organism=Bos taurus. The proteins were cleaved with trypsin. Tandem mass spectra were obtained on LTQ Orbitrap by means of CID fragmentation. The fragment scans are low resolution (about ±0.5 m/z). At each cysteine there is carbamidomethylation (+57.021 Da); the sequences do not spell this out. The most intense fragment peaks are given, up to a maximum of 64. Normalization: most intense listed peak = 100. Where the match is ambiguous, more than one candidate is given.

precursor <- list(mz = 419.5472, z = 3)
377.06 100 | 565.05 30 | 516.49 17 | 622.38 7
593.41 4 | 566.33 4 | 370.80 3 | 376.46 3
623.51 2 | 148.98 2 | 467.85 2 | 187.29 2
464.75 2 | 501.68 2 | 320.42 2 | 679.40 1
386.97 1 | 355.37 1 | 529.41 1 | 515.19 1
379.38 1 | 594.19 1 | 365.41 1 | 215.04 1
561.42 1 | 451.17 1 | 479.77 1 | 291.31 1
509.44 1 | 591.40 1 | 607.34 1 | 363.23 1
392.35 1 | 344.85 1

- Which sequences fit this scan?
  AGPPAAGKDETSR [almost certain]

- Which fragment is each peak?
  377.06 is y(11)^3+, 467.85 is y(9)^2+, 516.49 is y(10)^2+, 565.05 is y(11)^2+, 593.41 is y(12)^2+